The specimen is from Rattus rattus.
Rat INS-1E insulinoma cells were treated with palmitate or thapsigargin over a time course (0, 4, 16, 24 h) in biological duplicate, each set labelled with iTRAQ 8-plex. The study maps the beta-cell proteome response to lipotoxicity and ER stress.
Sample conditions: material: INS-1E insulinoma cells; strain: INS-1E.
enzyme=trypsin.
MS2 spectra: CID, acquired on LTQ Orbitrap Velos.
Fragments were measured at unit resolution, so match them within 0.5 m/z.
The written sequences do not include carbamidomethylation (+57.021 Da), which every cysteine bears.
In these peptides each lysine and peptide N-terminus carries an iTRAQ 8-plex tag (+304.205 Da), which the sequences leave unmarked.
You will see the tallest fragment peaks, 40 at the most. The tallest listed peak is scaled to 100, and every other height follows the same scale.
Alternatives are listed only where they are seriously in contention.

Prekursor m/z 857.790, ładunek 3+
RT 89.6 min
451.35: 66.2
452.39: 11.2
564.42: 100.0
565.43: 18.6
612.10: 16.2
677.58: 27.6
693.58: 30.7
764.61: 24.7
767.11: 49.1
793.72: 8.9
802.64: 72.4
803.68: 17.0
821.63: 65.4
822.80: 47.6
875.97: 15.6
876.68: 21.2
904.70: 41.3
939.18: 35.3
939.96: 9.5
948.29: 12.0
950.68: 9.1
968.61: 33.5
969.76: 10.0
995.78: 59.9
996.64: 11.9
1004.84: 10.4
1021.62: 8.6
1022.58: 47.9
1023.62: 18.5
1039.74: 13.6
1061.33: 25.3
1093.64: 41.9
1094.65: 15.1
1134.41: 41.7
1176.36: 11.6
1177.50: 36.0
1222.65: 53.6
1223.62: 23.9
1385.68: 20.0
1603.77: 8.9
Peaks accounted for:
451.35,y1
564.42,y2
677.58,y3
764.61,y4
821.63,y5
968.61,y6
1039.74,y7
1022.58,b6
1093.64,b7
1222.65,b8
612.10,b8++
1385.68,b9
693.58,b9++
767.11,b10++
1603.77,b11
802.64,b11++
875.97,b12++
904.70,b13++
948.29,b14++
1004.84,b15++
1061.33,b16++
950.68,y6-H2O
1021.62,y7-H2O
939.18,b14-H2O++
995.78,b15-H2O++
452.39,y1 M+1
565.43,y2 M+1
969.76,y6 M+1
1023.62,b6 M+1
1094.65,b7 M+1
1223.62,b8 M+1
Hits: {"TVDW[Dioxidation]ALAEYM[Oxidation]AFGSLLK": "more likely than not, 80%"}
Precursor neutral mass: 2570.348 Da